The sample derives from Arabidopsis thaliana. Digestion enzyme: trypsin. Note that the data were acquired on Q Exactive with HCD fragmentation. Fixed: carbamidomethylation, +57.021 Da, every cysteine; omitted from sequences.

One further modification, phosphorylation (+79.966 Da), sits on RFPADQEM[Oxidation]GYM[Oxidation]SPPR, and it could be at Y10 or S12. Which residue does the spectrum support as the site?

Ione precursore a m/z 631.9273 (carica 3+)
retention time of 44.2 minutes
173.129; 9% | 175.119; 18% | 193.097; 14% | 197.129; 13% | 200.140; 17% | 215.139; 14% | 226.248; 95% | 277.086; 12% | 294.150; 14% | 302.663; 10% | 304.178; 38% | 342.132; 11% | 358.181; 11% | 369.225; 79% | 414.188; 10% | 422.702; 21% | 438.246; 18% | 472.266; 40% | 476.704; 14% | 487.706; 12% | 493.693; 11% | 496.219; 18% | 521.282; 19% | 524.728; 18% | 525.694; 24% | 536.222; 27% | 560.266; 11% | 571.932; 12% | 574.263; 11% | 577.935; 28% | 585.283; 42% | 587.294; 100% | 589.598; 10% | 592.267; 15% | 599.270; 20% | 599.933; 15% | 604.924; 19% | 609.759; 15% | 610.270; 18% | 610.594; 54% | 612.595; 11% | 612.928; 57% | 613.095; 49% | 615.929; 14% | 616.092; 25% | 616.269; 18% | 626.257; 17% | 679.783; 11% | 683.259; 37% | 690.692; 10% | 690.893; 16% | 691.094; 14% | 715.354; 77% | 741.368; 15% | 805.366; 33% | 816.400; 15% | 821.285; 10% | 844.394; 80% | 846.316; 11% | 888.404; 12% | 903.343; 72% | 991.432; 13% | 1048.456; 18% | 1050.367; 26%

Localized to S12: RFPADQEM[Oxidation]GYM[Oxidation]S[Phospho]PPR. The signal assigned to y4 at 536.222, b11^2 at 679.783 and y5 at 683.259 is compatible with S12 and not with Y10.

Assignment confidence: firm, 99%
Identified fragments: 587.294 b5; 844.394 b7; 369.225 y3; 715.354 b6; 903.343 y7; 610.594 parent-CH4SO^3; 585.283 y5-H3PO4; 472.266 b4; 304.178 b2; 683.259 y5; 805.366 y7-H3PO4; 536.222 y4; 1050.367 y8; 525.694 y8^2; 422.702 b7^2; 599.270 parent-H3PO4^3; 1048.456 b9; 524.728 b9^2; 438.246 y4-H3PO4; 175.119 y1; 496.219 b8^2; 626.257 parent-NH3^3; 816.400 a7; 294.150 b5^2; 476.704 y8-H3PO4^2; 991.432 b8; 487.706 b8-NH3^2; 277.086 EM[Oxidation] internal; 358.181 b6^2; 679.783 b11^2; 342.132 y5^2; 493.693 y8-CH4SO^2; 846.316 y6; 414.188 b7-NH3^2